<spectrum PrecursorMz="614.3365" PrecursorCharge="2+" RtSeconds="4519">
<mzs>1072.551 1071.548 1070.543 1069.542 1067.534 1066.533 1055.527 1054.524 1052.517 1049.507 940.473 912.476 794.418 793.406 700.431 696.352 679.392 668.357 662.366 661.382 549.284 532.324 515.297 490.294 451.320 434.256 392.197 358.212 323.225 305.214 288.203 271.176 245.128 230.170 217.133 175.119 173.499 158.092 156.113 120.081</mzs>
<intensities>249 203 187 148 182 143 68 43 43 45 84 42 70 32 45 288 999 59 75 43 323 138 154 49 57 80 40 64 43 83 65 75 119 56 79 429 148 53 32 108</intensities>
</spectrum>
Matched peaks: immonium F = 120.081; y1-17 = 158.092; y1 = 175.119; int. FP-28 = 217.133; int. FP = 245.128; y2-17 = 271.176; y2 = 288.203; intact tag = 305.214; int. PFL = 358.212; int. FPF = 392.197; b1 = 434.256; y4-17 = 515.297; y4 = 532.324; b2 = 549.284; y5-17 = 662.366; a3 = 668.357; y5 = 679.392; b3 = 696.352; b4 = 793.406; y6 = 794.418; a5 = 912.476; b5 = 940.473
Sequence: [TMTpro]-EDFPFLR
Estimated confidence: confident, 99%
Monoisotopic mass: 1226.6620 Da | Error: -2.9 ppm | Bonds covered: 6 of 6 | Observed mass: 1226.658 Da

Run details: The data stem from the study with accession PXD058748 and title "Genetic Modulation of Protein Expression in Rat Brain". The sample material stems from Rattus norvegicus. Sample conditions: material: whole brain. The protease here was trypsin. The peptide ions were fragmented by HCD; the mass spectrometer was Orbitrap Fusion.